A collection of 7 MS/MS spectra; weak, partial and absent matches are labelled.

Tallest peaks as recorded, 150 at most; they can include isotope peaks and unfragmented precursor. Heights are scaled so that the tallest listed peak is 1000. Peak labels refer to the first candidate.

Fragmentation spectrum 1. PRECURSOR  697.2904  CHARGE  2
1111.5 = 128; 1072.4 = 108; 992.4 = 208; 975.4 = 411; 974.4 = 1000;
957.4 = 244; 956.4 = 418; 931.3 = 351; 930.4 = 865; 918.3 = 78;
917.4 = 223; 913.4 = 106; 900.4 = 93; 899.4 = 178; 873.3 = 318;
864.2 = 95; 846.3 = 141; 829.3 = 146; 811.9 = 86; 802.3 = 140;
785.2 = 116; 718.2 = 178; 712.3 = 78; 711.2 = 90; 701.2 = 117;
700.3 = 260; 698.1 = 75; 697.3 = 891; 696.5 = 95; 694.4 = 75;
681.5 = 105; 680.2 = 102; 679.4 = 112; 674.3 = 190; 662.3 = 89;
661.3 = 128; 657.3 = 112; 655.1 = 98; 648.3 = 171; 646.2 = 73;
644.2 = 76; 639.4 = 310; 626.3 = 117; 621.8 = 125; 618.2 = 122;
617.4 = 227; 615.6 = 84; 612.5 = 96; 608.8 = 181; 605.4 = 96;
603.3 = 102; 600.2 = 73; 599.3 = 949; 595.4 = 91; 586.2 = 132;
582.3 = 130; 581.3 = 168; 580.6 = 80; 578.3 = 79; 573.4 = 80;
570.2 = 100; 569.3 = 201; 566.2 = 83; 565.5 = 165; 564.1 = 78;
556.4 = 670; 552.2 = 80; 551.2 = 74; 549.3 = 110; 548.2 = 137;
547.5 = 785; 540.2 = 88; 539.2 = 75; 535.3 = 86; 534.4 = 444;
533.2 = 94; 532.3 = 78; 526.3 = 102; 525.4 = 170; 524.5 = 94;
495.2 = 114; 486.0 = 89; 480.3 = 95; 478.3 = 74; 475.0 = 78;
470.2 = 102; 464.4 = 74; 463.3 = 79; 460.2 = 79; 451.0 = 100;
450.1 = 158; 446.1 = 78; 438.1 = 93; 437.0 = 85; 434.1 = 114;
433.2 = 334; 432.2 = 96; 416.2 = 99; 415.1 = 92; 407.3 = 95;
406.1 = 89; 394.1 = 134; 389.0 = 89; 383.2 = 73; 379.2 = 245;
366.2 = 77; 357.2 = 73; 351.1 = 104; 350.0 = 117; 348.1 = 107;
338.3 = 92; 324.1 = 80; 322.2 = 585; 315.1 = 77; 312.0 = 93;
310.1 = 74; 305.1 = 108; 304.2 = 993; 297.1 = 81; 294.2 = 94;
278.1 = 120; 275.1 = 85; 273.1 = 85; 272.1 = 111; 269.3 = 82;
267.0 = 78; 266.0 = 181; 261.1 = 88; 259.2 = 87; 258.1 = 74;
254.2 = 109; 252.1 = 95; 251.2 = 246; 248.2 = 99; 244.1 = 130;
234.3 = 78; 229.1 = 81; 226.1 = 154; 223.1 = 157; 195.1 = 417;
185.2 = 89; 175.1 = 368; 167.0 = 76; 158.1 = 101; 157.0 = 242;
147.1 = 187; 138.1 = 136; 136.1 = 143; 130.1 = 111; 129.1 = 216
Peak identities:
* 175.1 = y(1)
* 304.2 = y(2)
* 433.2 = y(3)
* 548.2 = y(4)
* 1072.4 = y(9)
* 185.2 = b(2)
* 322.2 = b(3)
* 379.2 = b(4)
* 450.1 = b(5)
* 578.3 = b(6)
* 679.4 = b(7)
* 917.4 = y(8)-H3PO4
* 974.4 = y(9)-H3PO4
* 1111.5 = y(10)-H3PO4
* 556.4 = y(10)-H3PO4 2+
* 167.0 = b(2)-H2O
* 432.2 = b(5)-H2O
* 829.3 = b(8)-NH3
* 992.4 = b(10)-H3PO4
* 294.2 = a(3)
* 157.0 = a(2) or y(1)-H2O
* 846.3 = b(8) or y(7)-H3PO4
* 434.1 = y(3) M+1
* 918.3 = y(8)-H3PO4 M+1
* 975.4 = y(9)-H3PO4 M+1
Best match: ALHGAQTS[Phospho]DEER [0.90]; alternatively ALHGAQT[Phospho]SDEER [0.10]
Same sequence; the site is what is uncertain.
Mods: phosphorylation on S8
Calculated mass: 1392.5671 Da
Intensity explained: 27%

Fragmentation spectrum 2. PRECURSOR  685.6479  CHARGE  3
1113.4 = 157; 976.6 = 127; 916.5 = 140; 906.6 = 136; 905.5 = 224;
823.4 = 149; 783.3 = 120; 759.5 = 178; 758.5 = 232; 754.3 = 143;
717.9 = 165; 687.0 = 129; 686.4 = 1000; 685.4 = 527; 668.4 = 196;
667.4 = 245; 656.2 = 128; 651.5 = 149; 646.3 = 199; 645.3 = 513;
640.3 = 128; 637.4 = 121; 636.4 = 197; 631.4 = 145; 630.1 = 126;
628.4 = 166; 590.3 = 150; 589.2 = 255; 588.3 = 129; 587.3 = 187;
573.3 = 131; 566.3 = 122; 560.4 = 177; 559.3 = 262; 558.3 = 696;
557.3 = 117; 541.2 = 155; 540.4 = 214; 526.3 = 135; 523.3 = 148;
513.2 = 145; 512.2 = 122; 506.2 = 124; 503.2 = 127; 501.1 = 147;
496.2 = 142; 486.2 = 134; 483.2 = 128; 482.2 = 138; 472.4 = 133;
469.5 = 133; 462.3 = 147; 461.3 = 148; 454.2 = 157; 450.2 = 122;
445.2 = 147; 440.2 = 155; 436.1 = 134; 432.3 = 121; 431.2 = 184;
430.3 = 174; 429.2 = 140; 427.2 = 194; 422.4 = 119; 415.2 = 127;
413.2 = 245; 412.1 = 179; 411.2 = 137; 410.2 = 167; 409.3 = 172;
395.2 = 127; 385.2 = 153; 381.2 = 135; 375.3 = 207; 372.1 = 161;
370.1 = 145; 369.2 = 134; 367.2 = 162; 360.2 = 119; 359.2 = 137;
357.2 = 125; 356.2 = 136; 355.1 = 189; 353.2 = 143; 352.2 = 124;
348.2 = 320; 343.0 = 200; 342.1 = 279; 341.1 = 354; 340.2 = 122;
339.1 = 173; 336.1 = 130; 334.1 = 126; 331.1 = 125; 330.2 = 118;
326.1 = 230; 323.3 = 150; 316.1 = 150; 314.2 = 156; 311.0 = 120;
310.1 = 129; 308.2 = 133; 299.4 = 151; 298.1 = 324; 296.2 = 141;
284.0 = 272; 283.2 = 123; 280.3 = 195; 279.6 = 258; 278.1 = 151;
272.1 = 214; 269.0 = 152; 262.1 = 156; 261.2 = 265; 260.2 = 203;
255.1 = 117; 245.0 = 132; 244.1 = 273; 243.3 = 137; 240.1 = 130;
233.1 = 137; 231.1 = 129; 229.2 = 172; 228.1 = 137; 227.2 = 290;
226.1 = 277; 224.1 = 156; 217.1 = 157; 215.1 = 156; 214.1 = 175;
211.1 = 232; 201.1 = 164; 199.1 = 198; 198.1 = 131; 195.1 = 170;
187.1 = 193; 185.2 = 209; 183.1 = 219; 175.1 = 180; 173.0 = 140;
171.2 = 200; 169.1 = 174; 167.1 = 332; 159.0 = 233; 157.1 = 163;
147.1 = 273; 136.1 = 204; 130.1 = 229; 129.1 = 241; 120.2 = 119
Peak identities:
* 147.1 = y(1)
* 261.2 = y(2)
* 348.2 = y(3)
* 461.3 = y(4)
* 558.3 = y(5)
* 279.6 = y(5) 2+
* 645.3 = y(6)
* 758.5 = y(7)
* 905.5 = y(8)
* 976.6 = y(9)
* 159.0 = b(2)
* 326.1 = b(3)
* 540.4 = b(10) 2+
* 129.1 = y(1)-H2O
* 298.1 = a(3)
* 559.3 = y(5) M+1
* 646.3 = y(6) M+1
* 906.6 = y(8) M+1
Best match: ASS[Phospho]PGPQMQDAFLSPLSNK [0.95]; alternatively AS[Phospho]SPGPQMQDAFLSPLSNK [0.05]
Same sequence; the site is what is uncertain.
Mods: phosphorylation on S3
Calculated mass: 2053.9180 Da
Intensity explained: 18%

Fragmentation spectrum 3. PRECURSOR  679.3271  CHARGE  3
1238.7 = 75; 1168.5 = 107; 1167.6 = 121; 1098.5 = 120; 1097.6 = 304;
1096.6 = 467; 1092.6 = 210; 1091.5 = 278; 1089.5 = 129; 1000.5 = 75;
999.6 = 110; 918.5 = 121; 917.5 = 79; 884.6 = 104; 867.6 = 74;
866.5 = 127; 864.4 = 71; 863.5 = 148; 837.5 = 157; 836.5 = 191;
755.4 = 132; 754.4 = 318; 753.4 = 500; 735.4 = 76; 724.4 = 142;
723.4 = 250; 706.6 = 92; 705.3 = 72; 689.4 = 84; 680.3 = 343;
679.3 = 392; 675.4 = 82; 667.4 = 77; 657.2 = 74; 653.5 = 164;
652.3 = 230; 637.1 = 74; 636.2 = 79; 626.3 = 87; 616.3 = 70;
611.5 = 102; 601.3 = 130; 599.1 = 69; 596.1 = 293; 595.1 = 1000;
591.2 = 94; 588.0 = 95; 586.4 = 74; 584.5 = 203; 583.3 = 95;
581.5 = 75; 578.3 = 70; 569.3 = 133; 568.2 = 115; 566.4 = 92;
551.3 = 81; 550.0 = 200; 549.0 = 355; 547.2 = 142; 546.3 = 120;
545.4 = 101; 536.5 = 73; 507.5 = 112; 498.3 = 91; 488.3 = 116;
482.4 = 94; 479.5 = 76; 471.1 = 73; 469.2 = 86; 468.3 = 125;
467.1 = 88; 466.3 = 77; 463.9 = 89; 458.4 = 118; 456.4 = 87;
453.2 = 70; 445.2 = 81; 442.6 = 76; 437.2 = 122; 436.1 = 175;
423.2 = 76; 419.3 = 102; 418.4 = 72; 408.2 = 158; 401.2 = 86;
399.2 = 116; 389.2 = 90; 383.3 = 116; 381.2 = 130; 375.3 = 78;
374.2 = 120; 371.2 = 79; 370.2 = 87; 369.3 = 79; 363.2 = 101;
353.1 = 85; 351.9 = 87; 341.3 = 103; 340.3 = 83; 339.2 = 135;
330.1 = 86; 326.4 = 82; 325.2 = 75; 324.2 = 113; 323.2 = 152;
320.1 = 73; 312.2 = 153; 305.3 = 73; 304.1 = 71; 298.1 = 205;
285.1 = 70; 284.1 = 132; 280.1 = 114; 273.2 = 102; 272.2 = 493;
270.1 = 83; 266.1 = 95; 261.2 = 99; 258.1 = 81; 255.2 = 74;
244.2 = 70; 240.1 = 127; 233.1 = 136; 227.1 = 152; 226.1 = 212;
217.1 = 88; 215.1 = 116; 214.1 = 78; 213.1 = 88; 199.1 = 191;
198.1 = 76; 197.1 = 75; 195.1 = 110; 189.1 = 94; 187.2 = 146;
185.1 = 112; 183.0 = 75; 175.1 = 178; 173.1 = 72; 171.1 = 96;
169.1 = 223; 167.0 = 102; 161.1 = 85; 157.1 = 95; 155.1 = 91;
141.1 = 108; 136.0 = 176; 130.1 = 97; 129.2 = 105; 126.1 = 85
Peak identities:
* 175.1 = y(1)
* 272.2 = y(2)
* 458.4 = y(3)
* 595.1 = y(4)
* 652.3 = y(5)
* 723.4 = y(6)
* 836.5 = y(7)
* 999.6 = y(8)
* 1096.6 = y(9)
* 549.0 = y(9) 2+
* 1167.6 = y(10)
* 584.5 = y(10) 2+
* 1238.7 = y(11)
* 189.1 = b(2)
* 389.2 = b(4)
* 157.1 = y(1)-H2O
* 255.2 = y(2)-NH3
* 578.3 = y(4)-NH3
* 705.3 = y(6)-H2O
* 171.1 = b(2)-H2O
* 258.1 = b(3)-H2O
* 161.1 = a(2)
* 136.0 = immonium Y
* 596.1 = y(4) M+1
* 724.4 = y(6) M+1
* 1000.5 = y(8) M+1
* 1097.6 = y(9) M+1
* 1168.5 = y(10) M+1
Best match: TSSLDT[Phospho]LAAPYLAGHWPR [0.60]; alternatively TSS[Phospho]LDTLAAPYLAGHWPR [0.25]; alternatively TS[Phospho]SLDTLAAPYLAGHWPR [0.10]
Same sequence; the site is what is uncertain.

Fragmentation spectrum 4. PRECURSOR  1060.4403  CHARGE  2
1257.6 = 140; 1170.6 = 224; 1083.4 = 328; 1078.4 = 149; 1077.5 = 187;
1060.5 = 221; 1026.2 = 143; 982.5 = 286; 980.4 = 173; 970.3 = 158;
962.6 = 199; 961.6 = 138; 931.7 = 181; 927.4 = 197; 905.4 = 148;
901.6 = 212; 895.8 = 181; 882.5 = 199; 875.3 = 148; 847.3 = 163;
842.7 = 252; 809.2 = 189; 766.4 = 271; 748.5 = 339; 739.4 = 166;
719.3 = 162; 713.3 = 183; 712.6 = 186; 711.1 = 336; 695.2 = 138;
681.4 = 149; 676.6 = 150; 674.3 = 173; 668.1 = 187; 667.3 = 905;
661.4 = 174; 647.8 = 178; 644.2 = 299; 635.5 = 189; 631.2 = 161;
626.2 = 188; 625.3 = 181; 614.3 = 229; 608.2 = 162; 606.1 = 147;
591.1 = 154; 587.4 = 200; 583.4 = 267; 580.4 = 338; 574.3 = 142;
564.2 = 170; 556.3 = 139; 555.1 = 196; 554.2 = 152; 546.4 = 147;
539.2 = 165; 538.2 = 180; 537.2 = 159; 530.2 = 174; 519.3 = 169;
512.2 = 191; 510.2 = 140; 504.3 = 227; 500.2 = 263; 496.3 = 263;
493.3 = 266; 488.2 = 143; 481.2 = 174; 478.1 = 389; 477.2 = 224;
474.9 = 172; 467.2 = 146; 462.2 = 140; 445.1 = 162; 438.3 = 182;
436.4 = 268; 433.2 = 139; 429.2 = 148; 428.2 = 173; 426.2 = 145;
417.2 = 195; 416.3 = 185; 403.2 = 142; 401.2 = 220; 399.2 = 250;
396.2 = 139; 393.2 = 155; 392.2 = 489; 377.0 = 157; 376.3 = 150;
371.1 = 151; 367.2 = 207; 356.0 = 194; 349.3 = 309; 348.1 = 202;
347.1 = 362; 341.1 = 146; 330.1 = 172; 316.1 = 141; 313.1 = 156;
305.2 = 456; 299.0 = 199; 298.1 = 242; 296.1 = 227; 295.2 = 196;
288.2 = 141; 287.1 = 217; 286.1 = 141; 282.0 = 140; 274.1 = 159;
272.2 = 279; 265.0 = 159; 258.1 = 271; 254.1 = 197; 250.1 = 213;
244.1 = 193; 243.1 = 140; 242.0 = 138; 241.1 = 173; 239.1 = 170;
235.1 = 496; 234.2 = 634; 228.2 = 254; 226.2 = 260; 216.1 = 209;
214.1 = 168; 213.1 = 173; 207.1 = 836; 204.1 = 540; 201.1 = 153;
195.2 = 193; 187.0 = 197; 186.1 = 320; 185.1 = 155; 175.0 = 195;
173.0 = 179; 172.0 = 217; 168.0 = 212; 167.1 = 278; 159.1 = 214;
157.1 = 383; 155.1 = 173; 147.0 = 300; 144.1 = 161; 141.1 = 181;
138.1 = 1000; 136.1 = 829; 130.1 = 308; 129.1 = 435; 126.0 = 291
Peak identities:
* 147.0 = y(1)
* 234.2 = y(2)
* 305.2 = y(3)
* 392.2 = y(4)
* 493.3 = y(5)
* 580.4 = y(6)
* 667.3 = y(7)
* 766.4 = y(8)
* 982.5 = y(10)
* 1083.4 = y(11)
* 1170.6 = y(12)
* 1257.6 = y(13)
* 349.3 = b(3)
* 512.2 = b(4)
* 129.1 = y(1)-H2O
* 207.1 = a(2)
* 136.1 = immonium Y
* 393.2 = y(4) M+1
* 668.1 = y(7) M+1
Best match: SFNYS[Phospho]PSSSTSEVSSTSASK [0.85]; alternatively SFNYSPS[Phospho]SSTSEVSSTSASK [0.10]
Same sequence; the site is what is uncertain.
Mods: phosphorylation on S5
Calculated mass: 2118.8631 Da
Intensity explained: 22%

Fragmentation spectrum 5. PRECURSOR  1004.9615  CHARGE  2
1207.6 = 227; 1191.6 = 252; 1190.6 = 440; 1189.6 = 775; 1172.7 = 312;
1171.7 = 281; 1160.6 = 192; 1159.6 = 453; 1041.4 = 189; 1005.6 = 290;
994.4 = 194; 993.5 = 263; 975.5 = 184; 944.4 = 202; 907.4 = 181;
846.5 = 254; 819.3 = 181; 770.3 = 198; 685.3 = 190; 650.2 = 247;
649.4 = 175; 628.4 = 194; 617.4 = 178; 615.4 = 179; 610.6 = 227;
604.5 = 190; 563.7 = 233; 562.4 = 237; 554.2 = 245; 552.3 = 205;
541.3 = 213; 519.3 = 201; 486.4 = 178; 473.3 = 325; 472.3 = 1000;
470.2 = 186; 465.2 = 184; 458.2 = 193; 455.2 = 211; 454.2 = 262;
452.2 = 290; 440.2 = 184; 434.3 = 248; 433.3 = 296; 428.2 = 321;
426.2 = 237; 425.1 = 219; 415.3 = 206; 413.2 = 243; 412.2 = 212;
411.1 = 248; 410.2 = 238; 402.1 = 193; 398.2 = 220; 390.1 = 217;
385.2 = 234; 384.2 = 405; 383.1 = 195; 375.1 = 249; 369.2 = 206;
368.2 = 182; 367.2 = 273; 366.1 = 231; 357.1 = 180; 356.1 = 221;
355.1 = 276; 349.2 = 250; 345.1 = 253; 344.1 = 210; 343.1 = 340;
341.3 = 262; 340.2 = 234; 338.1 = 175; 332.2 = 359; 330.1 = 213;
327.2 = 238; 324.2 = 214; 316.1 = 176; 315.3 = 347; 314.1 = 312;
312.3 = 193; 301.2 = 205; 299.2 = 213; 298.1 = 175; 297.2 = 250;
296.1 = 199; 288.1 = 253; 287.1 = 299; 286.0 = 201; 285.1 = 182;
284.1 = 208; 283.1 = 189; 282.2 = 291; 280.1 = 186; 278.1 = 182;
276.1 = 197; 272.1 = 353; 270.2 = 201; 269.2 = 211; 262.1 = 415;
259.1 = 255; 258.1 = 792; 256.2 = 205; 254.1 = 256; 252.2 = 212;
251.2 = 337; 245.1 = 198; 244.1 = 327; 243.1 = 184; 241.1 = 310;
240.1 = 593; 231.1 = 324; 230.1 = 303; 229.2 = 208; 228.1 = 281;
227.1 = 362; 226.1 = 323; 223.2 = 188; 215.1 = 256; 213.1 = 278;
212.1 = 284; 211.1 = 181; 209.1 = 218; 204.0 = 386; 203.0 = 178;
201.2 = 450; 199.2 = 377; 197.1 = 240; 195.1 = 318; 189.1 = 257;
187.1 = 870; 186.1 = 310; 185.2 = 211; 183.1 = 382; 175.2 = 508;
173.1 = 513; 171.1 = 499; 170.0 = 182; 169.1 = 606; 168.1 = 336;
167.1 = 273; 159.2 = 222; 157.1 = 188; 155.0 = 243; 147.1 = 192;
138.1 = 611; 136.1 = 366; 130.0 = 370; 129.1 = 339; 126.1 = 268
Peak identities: -
Best match: unknown

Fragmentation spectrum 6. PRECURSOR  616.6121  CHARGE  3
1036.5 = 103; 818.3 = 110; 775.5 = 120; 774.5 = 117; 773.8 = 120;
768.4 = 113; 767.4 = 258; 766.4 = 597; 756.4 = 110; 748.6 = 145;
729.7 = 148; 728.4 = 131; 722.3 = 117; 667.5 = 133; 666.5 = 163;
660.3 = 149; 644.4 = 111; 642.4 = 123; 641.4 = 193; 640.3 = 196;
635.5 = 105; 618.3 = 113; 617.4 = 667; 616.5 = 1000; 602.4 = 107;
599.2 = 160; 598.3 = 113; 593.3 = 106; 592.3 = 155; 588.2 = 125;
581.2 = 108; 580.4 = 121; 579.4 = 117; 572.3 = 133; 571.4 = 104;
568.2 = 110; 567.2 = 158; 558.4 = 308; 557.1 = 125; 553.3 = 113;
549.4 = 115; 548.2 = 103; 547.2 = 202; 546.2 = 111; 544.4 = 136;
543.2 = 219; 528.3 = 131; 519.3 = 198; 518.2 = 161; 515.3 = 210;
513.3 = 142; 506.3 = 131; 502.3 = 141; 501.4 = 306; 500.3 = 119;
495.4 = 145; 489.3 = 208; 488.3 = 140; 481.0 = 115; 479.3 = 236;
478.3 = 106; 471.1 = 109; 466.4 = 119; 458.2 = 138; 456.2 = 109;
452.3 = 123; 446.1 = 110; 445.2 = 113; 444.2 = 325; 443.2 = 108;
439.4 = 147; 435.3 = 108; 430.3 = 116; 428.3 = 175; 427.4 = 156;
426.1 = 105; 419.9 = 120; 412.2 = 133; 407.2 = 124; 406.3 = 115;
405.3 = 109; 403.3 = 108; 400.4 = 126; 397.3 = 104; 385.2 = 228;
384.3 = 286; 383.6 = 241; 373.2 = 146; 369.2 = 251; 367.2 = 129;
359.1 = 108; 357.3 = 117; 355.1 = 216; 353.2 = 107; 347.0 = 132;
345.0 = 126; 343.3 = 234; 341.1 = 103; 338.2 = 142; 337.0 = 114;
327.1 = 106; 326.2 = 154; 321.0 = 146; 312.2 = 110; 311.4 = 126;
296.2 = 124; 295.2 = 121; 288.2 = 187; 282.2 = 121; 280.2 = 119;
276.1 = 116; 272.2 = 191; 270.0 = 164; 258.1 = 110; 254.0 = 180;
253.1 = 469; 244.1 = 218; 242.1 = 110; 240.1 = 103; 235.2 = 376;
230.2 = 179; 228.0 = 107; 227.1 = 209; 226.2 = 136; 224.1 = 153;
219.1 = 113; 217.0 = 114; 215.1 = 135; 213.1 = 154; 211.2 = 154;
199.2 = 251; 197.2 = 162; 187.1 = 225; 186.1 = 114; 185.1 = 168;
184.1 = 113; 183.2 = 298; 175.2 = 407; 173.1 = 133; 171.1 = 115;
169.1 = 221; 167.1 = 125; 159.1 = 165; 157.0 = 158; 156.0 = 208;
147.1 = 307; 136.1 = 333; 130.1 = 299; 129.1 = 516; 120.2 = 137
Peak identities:
* 175.2 = y(1)
* 343.3 = y(3)
* 444.2 = y(4)
* 543.2 = y(5)
* 640.3 = y(6)
* 489.3 = y(9) 2+
* 187.1 = b(2)
* 288.2 = b(3)
* 159.1 = a(2)
* 445.2 = y(4) M+1
Best match: EGTDQQDPIGS[Phospho]PVTPAR [0.99]
Mods: phosphorylation on S11
Calculated mass: 1846.8098 Da
Intensity explained: 9%

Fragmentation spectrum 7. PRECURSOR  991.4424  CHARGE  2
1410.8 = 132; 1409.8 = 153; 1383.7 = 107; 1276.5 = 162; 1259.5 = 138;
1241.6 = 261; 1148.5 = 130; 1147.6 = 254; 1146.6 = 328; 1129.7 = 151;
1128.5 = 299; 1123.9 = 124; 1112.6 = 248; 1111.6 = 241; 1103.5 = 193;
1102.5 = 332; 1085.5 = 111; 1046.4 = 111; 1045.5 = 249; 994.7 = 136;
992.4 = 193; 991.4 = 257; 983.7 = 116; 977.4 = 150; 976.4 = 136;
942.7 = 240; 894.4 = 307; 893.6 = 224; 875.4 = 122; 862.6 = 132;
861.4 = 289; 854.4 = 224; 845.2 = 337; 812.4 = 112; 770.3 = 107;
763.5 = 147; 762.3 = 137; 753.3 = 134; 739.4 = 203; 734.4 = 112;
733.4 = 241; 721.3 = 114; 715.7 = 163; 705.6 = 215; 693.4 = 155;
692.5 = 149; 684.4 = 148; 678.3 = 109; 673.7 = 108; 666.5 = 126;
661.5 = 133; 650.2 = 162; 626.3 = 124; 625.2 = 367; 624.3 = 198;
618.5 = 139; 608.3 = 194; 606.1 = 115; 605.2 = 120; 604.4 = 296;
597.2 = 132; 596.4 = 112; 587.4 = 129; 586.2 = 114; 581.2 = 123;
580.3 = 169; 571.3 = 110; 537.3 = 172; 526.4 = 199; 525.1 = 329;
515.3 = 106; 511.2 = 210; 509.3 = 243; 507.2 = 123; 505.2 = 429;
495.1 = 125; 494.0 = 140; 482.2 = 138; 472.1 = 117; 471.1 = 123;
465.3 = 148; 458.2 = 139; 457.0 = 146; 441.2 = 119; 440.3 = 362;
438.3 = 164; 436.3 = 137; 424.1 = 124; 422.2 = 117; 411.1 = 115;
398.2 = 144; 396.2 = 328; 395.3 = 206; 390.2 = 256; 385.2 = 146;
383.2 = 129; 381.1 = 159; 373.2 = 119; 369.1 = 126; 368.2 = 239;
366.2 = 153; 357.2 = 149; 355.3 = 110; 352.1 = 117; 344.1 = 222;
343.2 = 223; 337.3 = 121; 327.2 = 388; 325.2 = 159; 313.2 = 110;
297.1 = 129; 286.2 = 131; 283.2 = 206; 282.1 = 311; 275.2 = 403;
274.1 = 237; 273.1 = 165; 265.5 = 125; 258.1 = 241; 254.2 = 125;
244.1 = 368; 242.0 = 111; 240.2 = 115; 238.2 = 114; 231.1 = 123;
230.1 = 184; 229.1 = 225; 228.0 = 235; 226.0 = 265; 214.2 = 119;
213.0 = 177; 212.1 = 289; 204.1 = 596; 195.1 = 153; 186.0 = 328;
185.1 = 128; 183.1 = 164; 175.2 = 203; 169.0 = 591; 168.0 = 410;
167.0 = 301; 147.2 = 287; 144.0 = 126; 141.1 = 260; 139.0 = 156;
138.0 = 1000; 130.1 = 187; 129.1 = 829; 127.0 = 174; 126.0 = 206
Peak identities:
* 147.2 = y(1)
* 275.2 = y(2)
* 390.2 = y(3)
* 505.2 = y(4)
* 604.4 = y(5)
* 733.4 = y(6)
* 861.4 = y(7)
* 976.4 = y(8)
* 228.0 = b(3)
* 343.2 = b(4)
* 457.0 = b(5)
* 625.2 = b(7)
* 129.1 = y(1)-H2O
* 1045.5 = y(9)-H3PO4
* 1146.6 = y(10)-H3PO4
* 1259.5 = y(11)-H3PO4
* 325.2 = b(4)-H2O
* 537.3 = b(6)-NH3
* 608.3 = b(7)-NH3
* 721.3 = b(8)-NH3
* 597.2 = a(7)
* 605.2 = y(5) M+1
* 626.3 = b(7) M+1
* 734.4 = y(6) M+1
* 1046.4 = y(9)-H3PO4 M+1
* 1147.6 = y(10)-H3PO4 M+1
Best match: GGIDNPAITS[Phospho]DQEVDDKK [0.75]; alternatively GGIDNPAIT[Phospho]SDQEVDDKK [0.20]
Same sequence; the site is what is uncertain.

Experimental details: Material from Mus musculus was analysed. Data acquired on Orbitrap Fusion Lumos. Low-resolution MS/MS; allow 0.5 m/z on fragment masses.